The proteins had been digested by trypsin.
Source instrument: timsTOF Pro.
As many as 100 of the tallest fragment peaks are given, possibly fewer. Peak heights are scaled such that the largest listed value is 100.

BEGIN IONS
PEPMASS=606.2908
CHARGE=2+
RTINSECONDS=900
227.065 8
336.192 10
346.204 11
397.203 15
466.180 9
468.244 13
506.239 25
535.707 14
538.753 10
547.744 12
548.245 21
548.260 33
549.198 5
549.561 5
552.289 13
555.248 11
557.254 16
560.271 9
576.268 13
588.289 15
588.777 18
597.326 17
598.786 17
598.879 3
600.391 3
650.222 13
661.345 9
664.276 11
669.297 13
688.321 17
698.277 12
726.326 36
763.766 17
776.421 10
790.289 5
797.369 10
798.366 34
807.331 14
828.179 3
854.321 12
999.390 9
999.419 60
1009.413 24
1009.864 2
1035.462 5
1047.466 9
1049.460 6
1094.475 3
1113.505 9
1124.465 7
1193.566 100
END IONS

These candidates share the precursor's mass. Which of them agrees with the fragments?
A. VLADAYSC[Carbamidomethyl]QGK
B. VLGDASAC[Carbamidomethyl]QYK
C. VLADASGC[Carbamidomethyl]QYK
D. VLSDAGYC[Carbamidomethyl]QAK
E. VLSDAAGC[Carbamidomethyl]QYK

Option D.

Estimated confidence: near certain, 99%
Matched peaks:
mz,ion
346.204,y3
397.203,b4-H2O
468.244,b5-H2O
506.239,y4
547.744,y10-H2O^2+
548.245,y10-NH3^2+
669.297,y5
688.321,b7-H2O
726.326,y6
797.369,y7
999.419,y9
1047.466,b10-H2O
1094.475,y10-H2O